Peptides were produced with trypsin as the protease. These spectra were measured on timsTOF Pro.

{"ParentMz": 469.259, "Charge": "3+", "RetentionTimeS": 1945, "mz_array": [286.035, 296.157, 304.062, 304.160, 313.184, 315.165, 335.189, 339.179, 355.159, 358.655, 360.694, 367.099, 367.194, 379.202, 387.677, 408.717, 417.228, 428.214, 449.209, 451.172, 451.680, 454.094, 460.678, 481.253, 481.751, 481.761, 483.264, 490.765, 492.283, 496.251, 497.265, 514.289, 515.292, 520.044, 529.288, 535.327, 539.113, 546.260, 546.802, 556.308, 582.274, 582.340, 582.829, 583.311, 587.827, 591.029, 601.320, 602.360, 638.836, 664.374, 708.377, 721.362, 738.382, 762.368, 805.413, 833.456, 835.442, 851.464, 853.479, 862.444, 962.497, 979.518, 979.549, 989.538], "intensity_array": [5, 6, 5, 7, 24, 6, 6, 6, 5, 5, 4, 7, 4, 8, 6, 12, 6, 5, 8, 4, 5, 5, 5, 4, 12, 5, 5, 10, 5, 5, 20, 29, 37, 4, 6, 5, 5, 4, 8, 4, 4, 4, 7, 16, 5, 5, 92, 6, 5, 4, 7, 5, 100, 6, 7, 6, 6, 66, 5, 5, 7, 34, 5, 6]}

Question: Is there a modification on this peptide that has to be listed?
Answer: None to report.

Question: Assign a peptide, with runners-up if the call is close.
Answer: LEALQLHSPIER
Probability: 0.99

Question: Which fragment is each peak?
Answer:
b3-H2O 296.157
y2 304.160
int. ALQ 313.184
y6-H2O++ 360.694
int. QLH 379.202
y7-H2O++ 417.228
y8-H2O++ 481.253
y8-NH3++ 481.761
y4-NH3 497.265
y4 514.289
y9++ 546.802
y10++ 582.340
y5-H2O 583.311
y5 601.320
y6-NH3 721.362
y6 738.382
y7-H2O 833.456
y7 851.464
y8-NH3 962.497
y8 979.518
b9 989.538

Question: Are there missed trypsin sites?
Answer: It has none.

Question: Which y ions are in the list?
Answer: y2, y4, y5, y6, y7, y8, y9 and y10.